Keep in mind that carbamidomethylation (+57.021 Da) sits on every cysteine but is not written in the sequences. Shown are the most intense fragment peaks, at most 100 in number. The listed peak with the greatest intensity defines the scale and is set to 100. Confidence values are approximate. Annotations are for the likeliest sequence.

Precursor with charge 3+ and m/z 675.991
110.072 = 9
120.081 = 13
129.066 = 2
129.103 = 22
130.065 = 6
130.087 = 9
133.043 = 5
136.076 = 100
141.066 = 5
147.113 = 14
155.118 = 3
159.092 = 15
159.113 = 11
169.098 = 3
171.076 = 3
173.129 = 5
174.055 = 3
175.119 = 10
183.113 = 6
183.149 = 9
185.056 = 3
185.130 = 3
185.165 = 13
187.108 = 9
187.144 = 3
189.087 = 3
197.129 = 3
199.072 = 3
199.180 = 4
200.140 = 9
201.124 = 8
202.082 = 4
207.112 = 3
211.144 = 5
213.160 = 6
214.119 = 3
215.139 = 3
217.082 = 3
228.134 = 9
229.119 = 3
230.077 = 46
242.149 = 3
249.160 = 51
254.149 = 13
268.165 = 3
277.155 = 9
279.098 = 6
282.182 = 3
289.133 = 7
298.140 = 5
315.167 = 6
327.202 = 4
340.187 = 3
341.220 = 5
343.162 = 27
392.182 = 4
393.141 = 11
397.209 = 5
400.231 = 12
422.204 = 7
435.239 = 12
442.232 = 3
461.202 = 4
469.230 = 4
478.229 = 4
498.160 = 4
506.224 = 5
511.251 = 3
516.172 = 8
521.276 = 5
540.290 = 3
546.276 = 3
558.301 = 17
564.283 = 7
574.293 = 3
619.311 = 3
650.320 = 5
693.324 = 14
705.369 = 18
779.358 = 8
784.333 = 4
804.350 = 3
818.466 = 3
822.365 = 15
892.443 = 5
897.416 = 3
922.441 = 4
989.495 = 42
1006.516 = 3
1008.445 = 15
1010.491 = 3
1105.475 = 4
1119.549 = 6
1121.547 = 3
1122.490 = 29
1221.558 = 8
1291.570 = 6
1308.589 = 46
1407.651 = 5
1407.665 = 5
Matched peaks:
y1 +K 147.113
y3 +CK 435.239
y4 +E 564.283
y5 +E 693.324
y6 +E 822.365
y7 +W 1008.445
y8 +N 1122.490
y9 +V 1221.558
y10 +S 1308.589
y11 +V 1407.651
b2 +LY 277.155
b3 +D 392.182
b4 +N 506.224
b5 +L 619.311
y1-18 129.103
y1-17 130.087
y4-18 546.276
y6-18 804.350
y10-17 1291.570
a2 249.160
a4 478.229
internal-VS-28 159.113
internal-VS-18 169.098
internal-LV-28 185.165
internal-VS 187.108
internal-NL-28 200.140
internal-DN-28 202.082
internal-LV 213.160
internal-VN 214.119
internal-NL 228.134
internal-DN 230.077
internal-YD 279.098
internal-CK 289.133
internal-NLV 327.202
internal-DNL 343.162
internal-YDN 393.141
internal-DNLV 442.232
imm(C(cam)) 133.043
imm(Y) 136.076
imm(W) 159.092
Peptide: LYDNLVSVNWEEECKK
Probability correct: 99%
Alternative assignments: none found
Calculated mass: 2024.9513 Da; Explained intensity: 62%; Backbone bonds with an ion: 13 of 15; Measured neutral mass: 2024.951 Da

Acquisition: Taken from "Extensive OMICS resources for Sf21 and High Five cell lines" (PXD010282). Species listed for the study: Spodoptera frugiperda and Trichoplusia ni. Sample conditions: strain: Sf21; material: cells; extract: tryptic peptides, high pH reversed-phase prefractionated; method: MaxQuant Andromeda peak list, HCD FTMS. The peptides result from digestion with trypsin. Multiply charged fragments may be listed at their singly charged m/z, since the data were charge-deconvoluted.